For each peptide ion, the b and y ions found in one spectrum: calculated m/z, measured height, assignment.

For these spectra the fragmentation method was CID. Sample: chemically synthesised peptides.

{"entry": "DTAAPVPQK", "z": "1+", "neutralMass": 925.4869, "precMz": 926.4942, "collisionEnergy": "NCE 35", "mass": [359.156, 372.224, 456.209, 471.293, 555.277, 568.345, 639.382, 710.420, 780.389, 811.467], "h": [3, 100, 2, 1, 7, 57, 12, 8, 6, 39], "ion": ["b4", "y3", "b5", "y4", "b6", "y5", "y6", "y7", "b8", "y8"]}

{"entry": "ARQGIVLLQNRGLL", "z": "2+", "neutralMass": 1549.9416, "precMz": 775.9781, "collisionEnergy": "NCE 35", "mass": [228.146, 356.204, 413.226, 458.309, 526.310, 572.352, 625.378, 653.889, 662.409, 700.410, 710.431, 738.462, 740.460, 813.494, 851.546, 926.578, 979.605, 1025.647, 1093.648, 1138.731, 1195.752, 1306.770, 1323.811], "h": [6, 6, 6, 6, 14, 17, 100, 22, 19, 28, 56, 39, 8, 44, 42, 58, 33, 67, 14, 8, 33, 11, 47], "ion": ["b2", "b3", "b4", "y4", "b5", "y5", "b6", "b12^2", "y12^2", "y6", "b13^2", "b7", "y13^2", "y7", "b8", "y8", "b9", "y9", "b10", "y10", "y11", "b12", "y12"]}

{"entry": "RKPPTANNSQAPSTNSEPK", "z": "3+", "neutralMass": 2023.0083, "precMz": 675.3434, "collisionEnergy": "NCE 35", "mass": [244.166, 285.203, 430.211, 440.243, 460.240, 465.730, 483.759, 547.789, 574.283, 580.357, 583.307, 631.834, 651.394, 725.873, 762.363, 765.437, 782.895, 821.887, 826.411, 859.416, 870.413, 879.480, 890.932, 930.453, 966.512, 1058.511, 1094.570, 1145.543, 1165.607], "h": [7, 3, 20, 4, 3, 8, 9, 23, 31, 2, 55, 4, 4, 2, 6, 4, 3, 1, 3, 100, 13, 3, 43, 37, 3, 8, 3, 6, 7], "ion": ["y2", "b2", "y8^2", "b8^2", "y4", "y9^2", "b9^2", "b10^2", "y5", "b5", "b11^2", "b12^2", "b6", "b14^2", "y7", "b7", "b15^2", "y16^2", "b16^2", "y8", "y17^2", "b8", "b17^2", "y9", "b9", "y10", "b10", "y11", "b11"]}